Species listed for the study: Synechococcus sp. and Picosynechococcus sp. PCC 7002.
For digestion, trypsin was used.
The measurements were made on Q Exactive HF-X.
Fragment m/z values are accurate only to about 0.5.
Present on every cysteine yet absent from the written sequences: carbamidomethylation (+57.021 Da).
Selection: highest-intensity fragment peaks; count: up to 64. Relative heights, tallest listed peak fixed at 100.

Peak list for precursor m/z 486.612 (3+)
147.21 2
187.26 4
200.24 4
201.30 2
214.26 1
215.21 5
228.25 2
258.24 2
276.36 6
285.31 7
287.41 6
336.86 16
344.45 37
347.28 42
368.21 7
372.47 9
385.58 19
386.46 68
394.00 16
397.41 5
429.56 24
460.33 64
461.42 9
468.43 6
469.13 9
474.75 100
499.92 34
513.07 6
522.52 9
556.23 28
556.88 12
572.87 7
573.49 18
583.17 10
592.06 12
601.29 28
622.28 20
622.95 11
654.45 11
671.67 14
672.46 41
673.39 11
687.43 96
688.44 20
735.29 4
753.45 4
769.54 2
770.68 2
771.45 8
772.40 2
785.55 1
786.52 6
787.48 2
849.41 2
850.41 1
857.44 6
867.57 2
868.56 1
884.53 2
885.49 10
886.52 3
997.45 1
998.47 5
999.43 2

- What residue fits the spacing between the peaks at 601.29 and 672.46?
  It works out to 71.17, which fits alanine (A) (residue mass 71.04).

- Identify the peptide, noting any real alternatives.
  ITTVGEAVNIIAEK
Assignment confidence: 99%

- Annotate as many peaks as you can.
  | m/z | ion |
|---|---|
| 687.43 | y6 |
| 386.46 | b8^2 |
| 460.33 | y4 |
| 347.28 | y3 |
| 672.46 | b7 |
| 344.45 | y6^2 |
| 499.92 | b10^2 |
| 601.29 | b6 |
| 556.23 | b11^2 |
| 429.56 | y8^2 |
| 622.28 | y12^2 |
| 688.44 | y6 M+1 |
| 573.49 | y5 |
| 336.86 | b7^2 |
| 394.00 | y7^2 |
| 592.06 | b12^2 |
| 673.39 | b7 M+1 |
| 654.45 | b7-H2O |
| 885.49 | b9 |
| 461.42 | y4 M+1 |
| 522.52 | y10^2 |
| 771.45 | b8 |
| 287.41 | y5^2 |
| 786.52 | y7 |
| 998.47 | b10 |
| 215.21 | b2 |
| 753.45 | b8-H2O |
| 187.26 | a2 |
| 886.52 | b9 M+1 |
| 772.40 | b8 M+1 |
| 769.54 | y7-NH3 |
| 258.24 | y2-H2O |
| 787.48 | y7 M+1 |
| 147.21 | y1 |
| 999.43 | b10 M+1 |

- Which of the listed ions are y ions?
  y1, y3, y4, y5, y6, y7, y8, y10 and y12.

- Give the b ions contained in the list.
  b2, b6, b7, b8, b9, b10, b11 and b12.